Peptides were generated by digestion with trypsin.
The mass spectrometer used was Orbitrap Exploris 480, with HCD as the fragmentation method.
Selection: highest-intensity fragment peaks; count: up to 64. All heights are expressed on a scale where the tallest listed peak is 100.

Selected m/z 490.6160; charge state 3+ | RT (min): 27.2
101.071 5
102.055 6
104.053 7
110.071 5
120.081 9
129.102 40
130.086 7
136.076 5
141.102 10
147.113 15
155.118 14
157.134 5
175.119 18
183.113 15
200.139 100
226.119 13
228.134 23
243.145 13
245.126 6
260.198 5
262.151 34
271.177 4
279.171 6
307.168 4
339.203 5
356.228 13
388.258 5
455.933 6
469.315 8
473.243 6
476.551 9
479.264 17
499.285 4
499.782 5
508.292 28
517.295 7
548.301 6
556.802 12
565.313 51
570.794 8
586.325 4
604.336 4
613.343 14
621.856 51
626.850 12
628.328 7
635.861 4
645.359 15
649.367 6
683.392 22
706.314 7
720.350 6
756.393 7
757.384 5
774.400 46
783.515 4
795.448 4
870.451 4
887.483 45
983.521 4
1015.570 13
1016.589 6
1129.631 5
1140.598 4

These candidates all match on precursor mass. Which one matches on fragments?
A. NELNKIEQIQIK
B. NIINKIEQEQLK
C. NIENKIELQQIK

Option B. The number of matched b and y ions is 3 for A, 13 for B and 5 for C.

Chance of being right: 99%
What each peak is: immonium Q 101.071, immonium E 102.055, y1-H2O 129.102, y1-NH3 130.086, y1 147.113, a2 200.139, b2 228.134, NK internal 243.145, y2 260.198, INK internal 356.228, y3 388.258, IINK internal 469.315, y4-H2O 499.285, y8-NH3(2+) 499.782, y8(2+) 508.292, y4 517.295, y9-NH3(2+) 556.802, y9(2+) 565.313, y10-NH3(2+) 613.343, y10(2+) 621.856, y5-NH3 628.328, y5 645.359, y6-H2O 756.393, y6 774.400, y7-NH3 870.451, y7 887.483, y8 1015.570, y9 1129.631